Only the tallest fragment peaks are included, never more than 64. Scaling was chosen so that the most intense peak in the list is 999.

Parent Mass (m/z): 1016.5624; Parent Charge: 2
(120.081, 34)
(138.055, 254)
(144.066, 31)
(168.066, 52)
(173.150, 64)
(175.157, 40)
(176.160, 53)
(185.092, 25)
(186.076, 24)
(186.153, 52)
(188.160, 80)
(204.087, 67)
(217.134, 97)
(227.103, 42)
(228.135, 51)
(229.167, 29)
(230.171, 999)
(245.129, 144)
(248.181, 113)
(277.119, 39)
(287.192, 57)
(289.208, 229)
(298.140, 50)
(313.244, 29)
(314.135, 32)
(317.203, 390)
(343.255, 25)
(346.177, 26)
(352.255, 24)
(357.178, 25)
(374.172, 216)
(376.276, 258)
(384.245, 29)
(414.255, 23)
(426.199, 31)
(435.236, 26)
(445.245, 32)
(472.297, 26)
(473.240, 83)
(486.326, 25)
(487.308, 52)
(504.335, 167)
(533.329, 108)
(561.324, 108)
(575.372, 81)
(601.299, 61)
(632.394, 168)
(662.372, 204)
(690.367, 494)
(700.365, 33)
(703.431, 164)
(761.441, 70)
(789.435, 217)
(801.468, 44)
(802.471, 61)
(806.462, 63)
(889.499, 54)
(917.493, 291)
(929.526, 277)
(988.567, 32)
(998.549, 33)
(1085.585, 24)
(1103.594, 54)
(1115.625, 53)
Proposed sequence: (+229.16)-SPFEVQVSPEAGAQK(+229.16)
Estimated confidence: near certain, 99%
Mods: a TMT 6/10/11-plex tag on the N-terminus and a TMT 6/10/11-plex tag on K15; Precursor mass error: +2.9 ppm; Cleavages seen: 12 of 14; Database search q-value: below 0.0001; Order not shown by the fragments: V7-S8, P9-E10
Marked peaks:
imm(F)	120.081
int SP	185.092
int PF-CO	217.134
int PE	227.103
int VQ	228.135
tag ion	230.171
int PF	245.129
int FE	277.119
a1+	289.208
int PEA	298.140
int SPE	314.135
b1+	317.203
int EVQ	357.178
int PFE	374.172
y1+	376.276
b2+	414.255
int PEAGA	426.199
int PFEV	473.240
y2-H2O+	486.326
y2-NH3+	487.308
y2+	504.335
a3+	533.329
b3+	561.324
y3+	575.372
int PFEVQ	601.299
y4+	632.394
a4+	662.372
b4+	690.367
int PFEVQV	700.365
y5+	703.431
a5+	761.441
b5+	789.435
a6+	889.499
b6+	917.493
y7+	929.526
b7-H2O+	998.549
b8-H2O+	1085.585
b8+	1103.594
y9+	1115.625

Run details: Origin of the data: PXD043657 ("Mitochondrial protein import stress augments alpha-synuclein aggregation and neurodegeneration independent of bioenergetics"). The specimen is from Mus musculus. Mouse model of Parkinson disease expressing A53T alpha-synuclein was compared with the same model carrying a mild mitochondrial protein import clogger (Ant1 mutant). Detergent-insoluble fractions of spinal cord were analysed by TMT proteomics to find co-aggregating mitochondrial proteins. Experimental condition: material: spinal cord, Triton X-100 insoluble fraction; extract: 0.5% Triton X-100 insoluble fraction. The digest was prepared with trypsin. Acquisition instrument: Orbitrap Fusion Lumos.